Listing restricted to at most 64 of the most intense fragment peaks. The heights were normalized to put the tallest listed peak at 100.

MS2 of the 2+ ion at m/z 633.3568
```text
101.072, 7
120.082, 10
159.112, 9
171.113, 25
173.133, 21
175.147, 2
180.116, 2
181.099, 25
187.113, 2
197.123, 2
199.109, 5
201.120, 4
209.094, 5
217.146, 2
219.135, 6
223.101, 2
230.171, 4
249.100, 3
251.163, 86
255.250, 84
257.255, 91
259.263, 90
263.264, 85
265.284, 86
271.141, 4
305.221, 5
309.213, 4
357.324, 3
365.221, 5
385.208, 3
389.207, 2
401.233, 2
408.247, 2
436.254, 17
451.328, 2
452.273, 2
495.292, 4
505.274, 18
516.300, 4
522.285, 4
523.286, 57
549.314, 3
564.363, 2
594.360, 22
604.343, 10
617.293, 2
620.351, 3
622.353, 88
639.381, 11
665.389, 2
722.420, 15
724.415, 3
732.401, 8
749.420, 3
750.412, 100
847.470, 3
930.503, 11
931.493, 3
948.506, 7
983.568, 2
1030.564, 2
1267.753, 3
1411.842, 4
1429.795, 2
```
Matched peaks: 219.14 y2; 516.30 y5; 436.25 b1; 523.29 b2; 622.35 b3; 750.41 b4; 847.47 b5; 948.51 b6; 201.12 y2-H2O; 401.23 y4-H2O; 505.27 b2-H2O; 604.34 b3-H2O; 732.40 b4-H2O; 930.50 b6-H2O; 931.49 b6-NH3; 1030.56 b7-NH3; 495.29 a2; 594.36 a3; 722.42 a4; 385.21 int. PTVS; 101.07 immonium Q
Plausible peptides:
#1 [TMTpro]-MSVQPTVSL (prob. 0.99)
Mass error: -2.5 ppm | Intensity explained: 35% | Precursor neutral mass: 1264.699 Da | Order not fixed by the main ion series: S8-L9

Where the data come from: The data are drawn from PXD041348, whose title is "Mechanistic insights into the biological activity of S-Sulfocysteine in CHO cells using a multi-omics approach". Species of origin: Cricetulus griseus. Experimental condition: run type: fraction series; strain: CHO-K1 GS; material: cells; extract: tryptic peptides, high pH reversed-phase fraction; fraction: fraction 3. The peptides come from proteins digested with trypsin. Instrument used: timsTOF Pro.